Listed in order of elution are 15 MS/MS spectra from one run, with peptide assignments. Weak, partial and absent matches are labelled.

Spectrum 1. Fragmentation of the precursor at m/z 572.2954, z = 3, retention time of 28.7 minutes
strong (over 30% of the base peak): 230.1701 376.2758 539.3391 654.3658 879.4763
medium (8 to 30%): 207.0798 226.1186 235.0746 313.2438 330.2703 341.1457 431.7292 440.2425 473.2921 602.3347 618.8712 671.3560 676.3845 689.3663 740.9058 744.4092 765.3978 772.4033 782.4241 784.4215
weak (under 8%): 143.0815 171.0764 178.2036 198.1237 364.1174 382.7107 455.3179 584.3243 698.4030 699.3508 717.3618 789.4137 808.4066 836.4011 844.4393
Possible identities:
* M[Oxidation]SEDK[TMT6plex]PQDYK[TMT6plex] (prob. 0.99)
Error: -0.3 ppm
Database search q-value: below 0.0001
Organism: Mus musculus
Marked peaks: 171.0764: b2-CH4SO | 198.1237: PQ-CO internal | 207.0798: a2 | 226.1186: PQ internal | 230.1701: tag ion | 235.0746: b2 | 341.1457: PQD internal | 364.1174: b3 | 376.2758: y1 | 382.7107: y4-H2O(2+) | 431.7292: y5-NH3(2+) | 440.2425: y5(2+) | 455.3179: K[TMT6plex]P internal | 473.2921: DK[TMT6plex] internal | 539.3391: y2 | 584.3243: EDK[TMT6plex]-H2O internal | 602.3347: EDK[TMT6plex] internal | 618.8712: y6(2+) | 654.3658: y3 | 676.3845: y7(2+) | 689.3663: SEDK[TMT6plex] internal | 698.4030: DK[TMT6plex]PQ internal | 740.9058: y8(2+) | 765.3978: y4-NH3 | 772.4033: b5-CH4SO | 782.4241: y4 | 784.4215: y9(2+) | 808.4066: a5 | 836.4011: b5 | 879.4763: y5

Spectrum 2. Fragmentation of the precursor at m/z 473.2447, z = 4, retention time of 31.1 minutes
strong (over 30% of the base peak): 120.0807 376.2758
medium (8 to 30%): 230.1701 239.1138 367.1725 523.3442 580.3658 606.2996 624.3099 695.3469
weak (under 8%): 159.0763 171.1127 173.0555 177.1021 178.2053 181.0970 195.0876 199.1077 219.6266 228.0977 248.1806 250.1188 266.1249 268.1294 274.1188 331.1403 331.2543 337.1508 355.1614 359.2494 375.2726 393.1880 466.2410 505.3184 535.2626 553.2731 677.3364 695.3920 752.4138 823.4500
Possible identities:
* THQVSAAPTSSAGDGFK[TMT6plex] (prob. 0.99)
Error: +0.8 ppm
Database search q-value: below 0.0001
Organism: Mus musculus
Marked peaks: 120.0807: imm(F) | 159.0763: SA internal | 171.1127: PT-CO internal | 173.0555: GD internal | 181.0970: PT-H2O internal | 199.1077: PT internal | 230.1701: tag ion | 239.1138: b2 | 266.1249: HQ internal | 359.2494: y1-NH3 | 367.1725: b3 | 376.2758: y1 | 466.2410: b4 | 523.3442: y2 | 535.2626: b5-H2O | 553.2731: b5 | 580.3658: y3 | 606.2996: b6-H2O | 624.3099: b6 | 677.3364: b7-H2O | 695.3469: b7 | 695.3920: y4 | 752.4138: y5 | 823.4500: y6

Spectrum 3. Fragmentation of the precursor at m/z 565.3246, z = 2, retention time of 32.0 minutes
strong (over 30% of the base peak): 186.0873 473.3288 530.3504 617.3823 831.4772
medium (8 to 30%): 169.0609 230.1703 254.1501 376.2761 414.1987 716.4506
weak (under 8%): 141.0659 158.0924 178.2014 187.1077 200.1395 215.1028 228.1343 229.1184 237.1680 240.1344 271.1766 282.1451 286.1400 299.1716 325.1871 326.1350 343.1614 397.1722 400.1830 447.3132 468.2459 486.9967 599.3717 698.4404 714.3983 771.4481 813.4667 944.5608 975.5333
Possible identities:
* ANIDVSGPK[TMT6plex] (prob. 0.99)
Error: +0.4 ppm
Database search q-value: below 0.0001
Organism: Mus musculus
Marked peaks: 158.0924: a2 | 169.0609: b2-NH3 | 186.0873: b2 | 187.1077: VS internal | 200.1395: NI-CO internal | 215.1028: DV internal | 228.1343: NI internal | 229.1184: ID internal | 230.1703: tag ion | 271.1766: a3 | 282.1451: b3-NH3 | 299.1716: b3 | 343.1614: NID internal | 376.2761: y1 | 397.1722: b4-NH3 | 414.1987: b4 | 473.3288: y2 | 530.3504: y3 | 599.3717: y4-H2O | 617.3823: y4 | 698.4404: y5-H2O | 716.4506: y5 | 813.4667: y6-H2O | 831.4772: y6 | 944.5608: y7

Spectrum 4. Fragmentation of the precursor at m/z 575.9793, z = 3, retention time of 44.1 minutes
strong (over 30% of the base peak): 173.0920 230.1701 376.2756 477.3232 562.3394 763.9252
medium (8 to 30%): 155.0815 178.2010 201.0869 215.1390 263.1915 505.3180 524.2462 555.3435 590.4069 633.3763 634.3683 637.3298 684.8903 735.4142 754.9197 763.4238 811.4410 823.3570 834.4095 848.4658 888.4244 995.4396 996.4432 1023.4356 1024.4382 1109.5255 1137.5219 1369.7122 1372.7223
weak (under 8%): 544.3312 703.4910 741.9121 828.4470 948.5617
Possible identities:
* AEGTTYRDELLTK[TMT6plex] (prob. 0.90)
Error: +0.8 ppm
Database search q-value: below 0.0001
Organism: Mus musculus
Marked peaks: 173.0920: a2 | 201.0869: b2 | 230.1701: tag ion | 376.2756: y1 | 477.3232: y2 | 590.4069: y3 | 703.4910: y4 | 763.4238: y11(2+) | 995.4396: a9 | 996.4432: a9 M+1 | 1023.4356: b9

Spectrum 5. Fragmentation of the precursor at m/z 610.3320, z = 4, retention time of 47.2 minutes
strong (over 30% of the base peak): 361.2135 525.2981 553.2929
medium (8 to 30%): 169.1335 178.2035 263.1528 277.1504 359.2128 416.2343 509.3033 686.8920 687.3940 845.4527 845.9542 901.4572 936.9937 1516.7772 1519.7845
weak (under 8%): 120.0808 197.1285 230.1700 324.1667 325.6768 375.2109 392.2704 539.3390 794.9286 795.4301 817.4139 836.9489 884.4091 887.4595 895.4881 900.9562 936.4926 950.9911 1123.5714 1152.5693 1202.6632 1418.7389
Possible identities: not identified

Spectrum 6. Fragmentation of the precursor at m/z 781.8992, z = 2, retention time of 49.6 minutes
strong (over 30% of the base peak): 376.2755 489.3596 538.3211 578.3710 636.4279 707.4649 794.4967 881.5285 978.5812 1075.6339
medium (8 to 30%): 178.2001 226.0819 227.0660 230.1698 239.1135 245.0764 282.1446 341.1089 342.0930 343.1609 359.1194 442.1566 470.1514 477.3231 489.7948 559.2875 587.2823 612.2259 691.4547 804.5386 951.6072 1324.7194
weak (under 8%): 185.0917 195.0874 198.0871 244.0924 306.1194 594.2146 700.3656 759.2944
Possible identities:
* QDDEPPSSAFIK[TMT6plex] (prob. 0.99)
Error: +0.7 ppm
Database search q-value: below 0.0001
Organism: Mus musculus
Marked peaks: 185.0917: PS internal | 226.0819: b2-H2O | 227.0660: b2-NH3 | 230.1698: tag ion | 244.0924: b2 | 245.0764: DE internal | 282.1446: PPS internal | 341.1089: b3-H2O | 342.0930: b3-NH3 | 343.1609: PSSA internal | 359.1194: b3 | 376.2755: y1 | 470.1514: b4-H2O | 489.3596: y2 | 489.7948: y7(2+) | 538.3211: y8(2+) | 587.2823: PPSSAF internal | 636.4279: y3 | 707.4649: y4 | 794.4967: y5 | 881.5285: y6 | 978.5812: y7 | 1075.6339: y8

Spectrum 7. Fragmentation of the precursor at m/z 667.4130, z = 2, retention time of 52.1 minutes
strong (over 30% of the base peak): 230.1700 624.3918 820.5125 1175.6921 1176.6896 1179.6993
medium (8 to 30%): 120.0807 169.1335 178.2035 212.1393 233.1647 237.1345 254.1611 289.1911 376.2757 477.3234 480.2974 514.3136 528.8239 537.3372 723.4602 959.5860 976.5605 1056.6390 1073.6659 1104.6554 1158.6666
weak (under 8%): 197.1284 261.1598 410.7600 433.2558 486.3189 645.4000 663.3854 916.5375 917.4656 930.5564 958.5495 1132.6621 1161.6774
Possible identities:
* FLPRPVFTK[TMT6plex] (prob. 0.99)
Error: -0.5 ppm
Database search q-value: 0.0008
Organism: Mus musculus
Marked peaks: 120.0807: imm(F) | 169.1335: PV-CO internal | 197.1284: PV internal | 230.1700: tag ion | 233.1647: a2 | 254.1611: PR internal | 261.1598: b2 | 376.2757: y1 | 410.7600: y5(2+) | 477.3234: y2 | 480.2974: y6-NH3(2+) | 486.3189: a4 | 514.3136: b4 | 528.8239: y7-NH3(2+) | 537.3372: y7(2+) | 624.3918: y3 | 723.4602: y4 | 820.5125: y5 | 930.5564: a8 | 958.5495: b8 | 959.5860: y6-NH3 | 1056.6390: y7-NH3 | 1073.6659: y7

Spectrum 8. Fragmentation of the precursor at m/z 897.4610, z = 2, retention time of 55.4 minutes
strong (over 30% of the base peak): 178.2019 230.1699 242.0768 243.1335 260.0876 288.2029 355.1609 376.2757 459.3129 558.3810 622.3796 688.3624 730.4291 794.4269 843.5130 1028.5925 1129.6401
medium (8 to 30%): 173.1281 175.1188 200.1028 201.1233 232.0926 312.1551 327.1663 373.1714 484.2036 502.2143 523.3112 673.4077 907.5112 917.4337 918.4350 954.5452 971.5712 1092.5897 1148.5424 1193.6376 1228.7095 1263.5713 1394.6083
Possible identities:
* DGSLEVTGQLGDVM[Oxidation]K[TMT6plex] (prob. 0.99)
Error: -0.3 ppm
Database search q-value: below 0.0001
Organism: Mus musculus
Marked peaks: 230.1699: tag ion | 232.0926: a3 | 242.0768: b3-H2O | 260.0876: b3 | 355.1609: b4-H2O | 373.1714: b4 | 376.2757: y1 | 459.3129: y2-CH4SO | 484.2036: b5-H2O | 502.2143: b5 | 523.3112: y2 | 558.3810: y3-CH4SO | 622.3796: y3 | 673.4077: y4-CH4SO | 730.4291: y5-CH4SO | 794.4269: y5 | 843.5130: y6-CH4SO | 907.5112: y6 | 971.5712: y7-CH4SO | 1028.5925: y8-CH4SO | 1092.5897: y8 | 1129.6401: y9-CH4SO | 1193.6376: y9 | 1228.7095: y10-CH4SO

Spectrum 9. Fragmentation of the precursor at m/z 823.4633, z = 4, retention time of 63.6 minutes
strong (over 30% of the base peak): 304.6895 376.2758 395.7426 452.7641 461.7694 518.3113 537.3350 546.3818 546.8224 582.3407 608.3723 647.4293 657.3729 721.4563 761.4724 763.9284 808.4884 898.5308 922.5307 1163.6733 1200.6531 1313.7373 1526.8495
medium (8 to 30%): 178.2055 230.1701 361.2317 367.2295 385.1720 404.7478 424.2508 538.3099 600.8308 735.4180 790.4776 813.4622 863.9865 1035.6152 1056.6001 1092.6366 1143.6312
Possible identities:
* [TMT6plex]-HGLALSNLGAVSDVTVGGVIGSGTHNTGIK[TMT6plex] as its M+1 isotope (prob. 0.99)
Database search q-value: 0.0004
Organism: Mus musculus
Marked peaks: 230.1701: tag ion | 304.6895: b4(2+) | 361.2317: b5(2+) | 367.2295: b1 | 376.2758: y1 | 395.7426: b6-H2O(2+) | 404.7478: b6(2+) | 424.2508: b2 | 452.7641: b7-H2O(2+) | 461.7694: b7(2+) | 518.3113: b8(2+) | 537.3350: b3 | 538.3099: b9-NH3(2+) | 546.3818: y3 | 546.8224: b9(2+) | 582.3407: b10(2+) | 600.8308: y10(2+) | 608.3723: b4 | 647.4293: y4 | 657.3729: y11(2+) | 721.4563: b5 | 735.4180: y13(2+) | 761.4724: y5 | 763.9284: y14(2+) | 790.4776: b6-H2O | 808.4884: b6 | 813.4622: y15(2+) | 863.9865: y16(2+) | 898.5308: y6 | 922.5307: b7 | 1035.6152: b8 | 1056.6001: y8 | 1092.6366: b9 | 1143.6312: y9 | 1163.6733: b10 | 1200.6531: y10 | 1313.7373: y11 | 1526.8495: y14

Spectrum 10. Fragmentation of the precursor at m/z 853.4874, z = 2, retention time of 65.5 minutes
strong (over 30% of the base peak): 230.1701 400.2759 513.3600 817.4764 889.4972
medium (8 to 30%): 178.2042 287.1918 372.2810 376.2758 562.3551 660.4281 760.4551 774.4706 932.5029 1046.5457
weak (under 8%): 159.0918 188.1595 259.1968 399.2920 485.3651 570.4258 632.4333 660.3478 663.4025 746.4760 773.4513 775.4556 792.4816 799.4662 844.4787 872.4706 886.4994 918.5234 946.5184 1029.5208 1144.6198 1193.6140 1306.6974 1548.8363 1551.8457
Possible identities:
* [TMT6plex]-GIIFNN[Deamidated]GPTWK[TMT6plex] (prob. 0.99)
Error: -0.1 ppm
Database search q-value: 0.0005
Organism: Mus musculus
Marked peaks: 159.0918: imm(W) | 230.1701: tag ion | 259.1968: a1 | 287.1918: b1 | 372.2810: a2 | 376.2758: y1 | 400.2759: b2 | 485.3651: a3 | 513.3600: b3 | 562.3551: y2 | 632.4333: a4 | 660.4281: b4 | 663.4025: y3 | 746.4760: a5 | 760.4551: y4 | 774.4706: b5 | 799.4662: y5-H2O | 817.4764: y5 | 844.4787: precursor-H2O(2+) | 872.4706: b6-NH3 | 889.4972: b6 | 918.5234: a7 | 932.5029: y6 | 946.5184: b7 | 1029.5208: y7-NH3 | 1046.5457: y7 | 1144.6198: b9 | 1193.6140: y8 | 1306.6974: y9

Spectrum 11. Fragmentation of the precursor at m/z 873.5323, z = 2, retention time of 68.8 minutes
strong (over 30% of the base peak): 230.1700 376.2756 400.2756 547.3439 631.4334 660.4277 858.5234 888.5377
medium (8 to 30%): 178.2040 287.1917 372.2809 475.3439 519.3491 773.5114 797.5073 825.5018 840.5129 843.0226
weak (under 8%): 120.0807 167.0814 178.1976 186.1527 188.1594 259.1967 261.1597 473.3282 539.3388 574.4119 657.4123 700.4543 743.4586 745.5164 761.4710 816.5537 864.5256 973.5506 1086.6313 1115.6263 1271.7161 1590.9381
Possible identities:
* [TMT6plex]-GLFIIDP[Oxidation]NGVVK[TMT6plex] (prob. 0.35)
* another sequence or form (prob. 0.65)
Marked peaks: 120.0807: imm(F) | 230.1700: tag ion | 259.1967: a1 | 261.1597: LF internal | 287.1917: b1 | 372.2809: a2 | 376.2756: y1 | 400.2756: b2 | 475.3439: y2 | 519.3491: a3 | 547.3439: b3 | 574.4119: y3 | 631.4334: y4 | 660.4277: b4 | 745.5164: a5 | 773.5114: b5 | 858.5234: y6 | 864.5256: precursor-H2O(2+) | 888.5377: b6 | 973.5506: y7 | 1086.6313: y8 | 1115.6263: b8 | 1271.7161: b10

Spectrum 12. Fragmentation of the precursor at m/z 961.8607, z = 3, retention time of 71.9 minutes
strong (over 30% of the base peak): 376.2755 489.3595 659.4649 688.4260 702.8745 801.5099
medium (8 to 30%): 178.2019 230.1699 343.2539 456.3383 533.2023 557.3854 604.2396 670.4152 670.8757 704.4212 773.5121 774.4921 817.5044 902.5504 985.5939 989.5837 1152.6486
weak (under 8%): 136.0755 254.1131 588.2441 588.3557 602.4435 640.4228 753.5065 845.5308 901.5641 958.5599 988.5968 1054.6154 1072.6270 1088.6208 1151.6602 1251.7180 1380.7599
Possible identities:
* [TMT6plex]-IITMLPSSM[Oxidation]NAVEVYSGAN[Deamidated]GILK[TMT6plex] (prob. 0.99)
Error: +2.2 ppm
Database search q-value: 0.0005
Organism: Mus musculus
Marked peaks: 136.0755: imm(Y) | 230.1699: tag ion | 343.2539: b1 | 376.2755: y1 | 456.3383: b2 | 489.3595: y2 | 533.2023: PSSM[Oxidation]N internal | 557.3854: b3 | 602.4435: y3 | 604.2396: PSSM[Oxidation]NA internal | 659.4649: y4 | 670.4152: b4-H2O | 688.4260: b4 | 773.5121: a5 | 774.4921: y5 | 801.5099: b5 | 845.5308: y6 | 902.5504: y7 | 985.5939: b7 | 989.5837: y8 | 1054.6154: b8-H2O | 1072.6270: b8 | 1152.6486: y9 | 1251.7180: y10 | 1380.7599: y11

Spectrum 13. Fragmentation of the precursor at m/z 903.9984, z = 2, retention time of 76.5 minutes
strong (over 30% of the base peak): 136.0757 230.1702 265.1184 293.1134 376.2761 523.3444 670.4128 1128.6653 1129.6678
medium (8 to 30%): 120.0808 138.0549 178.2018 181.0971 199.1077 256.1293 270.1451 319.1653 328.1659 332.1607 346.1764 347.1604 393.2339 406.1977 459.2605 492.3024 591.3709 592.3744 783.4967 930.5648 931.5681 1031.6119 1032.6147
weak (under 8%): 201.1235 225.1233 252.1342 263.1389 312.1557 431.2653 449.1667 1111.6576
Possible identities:
* YEISSVPTFLFFK[TMT6plex] (prob. 0.99)
Error: +0.9 ppm
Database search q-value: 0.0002
Organism: Mus musculus
Marked peaks: 120.0808: imm(F) | 136.0757: imm(Y) | 181.0971: PT-H2O internal | 199.1077: PT internal | 201.1235: IS internal | 230.1702: tag ion | 265.1184: a2 | 293.1134: b2 | 328.1659: PTF-H2O internal | 346.1764: PTF internal | 376.2761: y1 | 406.1977: b3 | 459.2605: PTFL internal | 523.3444: y2 | 670.4128: y3 | 783.4967: y4 | 930.5648: y5 | 931.5681: y5 M+1 | 1031.6119: y6 | 1032.6147: y6 M+1 | 1128.6653: y7

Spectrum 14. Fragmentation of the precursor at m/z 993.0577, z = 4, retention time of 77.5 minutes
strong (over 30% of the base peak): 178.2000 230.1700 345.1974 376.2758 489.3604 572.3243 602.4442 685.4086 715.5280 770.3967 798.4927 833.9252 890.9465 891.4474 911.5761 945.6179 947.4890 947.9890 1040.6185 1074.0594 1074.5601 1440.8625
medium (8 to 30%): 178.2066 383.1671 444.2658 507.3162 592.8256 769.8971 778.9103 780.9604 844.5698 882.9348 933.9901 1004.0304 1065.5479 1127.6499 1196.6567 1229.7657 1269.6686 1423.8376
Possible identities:
* [TMT6plex]-DVQIILESC[Carbamidomethyl]HNQNLLGTILHPNGNITELLLK[TMT6plex] as its M+1 isotope (prob. 0.99)
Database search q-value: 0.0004
Organism: Mus musculus
Marked peaks: 230.1700: tag ion | 345.1974: b1 | 376.2758: y1 | 383.1671: PNGN internal | 444.2658: b2 | 489.3604: y2 | 572.3243: b3 | 602.4442: y3 | 685.4086: b4 | 715.5280: y4 | 769.8971: b11(2+) | 770.3967: b11(2+) M+1 | 798.4927: b5 | 833.9252: b12(2+) | 844.5698: y5 | 890.9465: b13(2+) | 891.4474: b13(2+) M+1 | 911.5761: b6 | 945.6179: y6 | 947.4890: b14(2+) | 947.9890: b14(2+) M+1 | 1004.0304: b15(2+) | 1040.6185: b7 | 1074.0594: b17-H2O(2+) | 1074.5601: b17-NH3(2+) | 1127.6499: b8 | 1229.7657: y9 | 1269.6686: b9-H2O | 1423.8376: y11-NH3 | 1440.8625: y11

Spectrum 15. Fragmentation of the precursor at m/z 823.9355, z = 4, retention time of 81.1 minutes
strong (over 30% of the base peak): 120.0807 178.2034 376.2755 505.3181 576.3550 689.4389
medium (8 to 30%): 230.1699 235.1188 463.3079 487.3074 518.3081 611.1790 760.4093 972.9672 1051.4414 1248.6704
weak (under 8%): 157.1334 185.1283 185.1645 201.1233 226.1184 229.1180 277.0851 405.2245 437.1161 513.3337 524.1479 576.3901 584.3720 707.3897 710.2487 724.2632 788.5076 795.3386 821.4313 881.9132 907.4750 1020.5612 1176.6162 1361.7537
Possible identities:
* ISSC[Carbamidomethyl]M[Oxidation]EVLDLFLNQPHAVLSSFVLAEK[TMT6plex] (prob. 0.90)
Error: +1.3 ppm
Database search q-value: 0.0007
Organism: Mus musculus
Marked peaks: 120.0807: imm(F) | 157.1334: LA-CO internal | 185.1283: LA internal | 201.1233: b2 | 226.1184: QP internal | 229.1180: EV internal | 230.1699: tag ion | 235.1188: PH internal | 277.0851: M[Oxidation]E internal | 376.2755: y1 | 405.2245: PHAV internal | 437.1161: C[Carbamidomethyl]M[Oxidation]E internal | 487.3074: y2-H2O | 505.3181: y2 | 518.3081: PHAVL internal | 524.1479: SC[Carbamidomethyl]M[Oxidation]E internal | 576.3550: y3 | 689.4389: y4 | 724.2632: b6 | 788.5076: y5 | 1051.4414: b9

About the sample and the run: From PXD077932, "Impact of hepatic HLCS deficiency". The analysed material came from Mus musculus. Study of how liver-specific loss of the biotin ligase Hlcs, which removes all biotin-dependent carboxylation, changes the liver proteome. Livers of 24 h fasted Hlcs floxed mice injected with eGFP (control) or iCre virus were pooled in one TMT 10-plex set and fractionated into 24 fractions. Conditions of this sample: run type: fraction series; material: liver; genotype: Hlcs floxed; time: 24 h fasted; tmt mix: eGFP-injected control and iCre-injected Hlcs liver knockout; fraction: 12. Proteolysis was carried out with trypsin. Note that the data were acquired on Orbitrap Fusion Lumos with HCD fragmentation.